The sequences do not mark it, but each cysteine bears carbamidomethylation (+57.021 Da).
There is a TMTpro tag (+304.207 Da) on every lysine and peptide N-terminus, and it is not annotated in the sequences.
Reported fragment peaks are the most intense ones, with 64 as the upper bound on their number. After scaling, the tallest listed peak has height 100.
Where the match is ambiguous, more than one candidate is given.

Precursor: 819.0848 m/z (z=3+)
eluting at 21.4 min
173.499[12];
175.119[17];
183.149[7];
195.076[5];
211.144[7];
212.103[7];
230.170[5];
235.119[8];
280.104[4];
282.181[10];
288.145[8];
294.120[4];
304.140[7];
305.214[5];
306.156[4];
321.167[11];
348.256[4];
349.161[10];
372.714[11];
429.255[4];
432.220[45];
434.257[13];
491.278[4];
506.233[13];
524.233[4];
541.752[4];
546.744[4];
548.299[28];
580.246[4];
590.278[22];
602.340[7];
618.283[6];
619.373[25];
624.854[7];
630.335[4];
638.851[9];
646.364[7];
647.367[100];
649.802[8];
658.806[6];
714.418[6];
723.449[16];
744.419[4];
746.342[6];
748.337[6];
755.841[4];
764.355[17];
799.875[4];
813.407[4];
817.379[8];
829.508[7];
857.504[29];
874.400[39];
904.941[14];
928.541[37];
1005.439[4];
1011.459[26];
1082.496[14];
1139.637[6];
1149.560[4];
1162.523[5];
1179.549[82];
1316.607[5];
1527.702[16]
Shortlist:
1. EGGVPLAPNHPAHGAQADQER - firm, 99%
PTMs: only the fixed ones
Molecular formula: C98[13C]7H164N32[15N]2O34
Error: +0.0 ppm
Intensity explained: 83%
Cleavages seen: 17 of 20
Species: Rattus norvegicus
Observed mass: 2454.233 Da
Labelled peaks: 175.119 (y1) | 432.220 (y3) | 618.283 (y5) | 746.342 (y6) | 817.379 (y7) | 874.400 (y8) | 1011.459 (y9) | 506.233 (y9^2+) | 1082.496 (y10) | 541.752 (y10^2+) | 1179.549 (y11) | 590.278 (y11^2+) | 1316.607 (y12) | 658.806 (y12^2+) | 1527.702 (y14) | 764.355 (y14^2+) | 799.875 (y15^2+) | 904.941 (y17^2+) | 434.257 (b1) | 491.278 (b2) | 548.299 (b3) | 647.367 (b4) | 744.419 (b5) | 857.504 (b6) | 928.541 (b7) | 1139.637 (b9) | 638.851 (b10^2+) | 1162.523 (y11-17) | 649.802 (y12-18^2+) | 755.841 (y14-17^2+) | 630.335 (b10-17^2+) | 619.373 (a4) | 829.508 (a6) | 813.407 (prec-17^3+) | 183.149 (int PL-28) | 211.144 (int PL) | 212.103 (int PN) | 235.119 (int HP) | 282.181 (int PLA) | 306.156 (int HPA) | 349.161 (int PNH) | 305.214 (intact tag)

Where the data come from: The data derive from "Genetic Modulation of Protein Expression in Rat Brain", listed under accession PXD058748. Biological source: Rattus norvegicus. Conditions of this sample: material: whole brain. Digestion enzyme: trypsin. Setup: Orbitrap Fusion, HCD.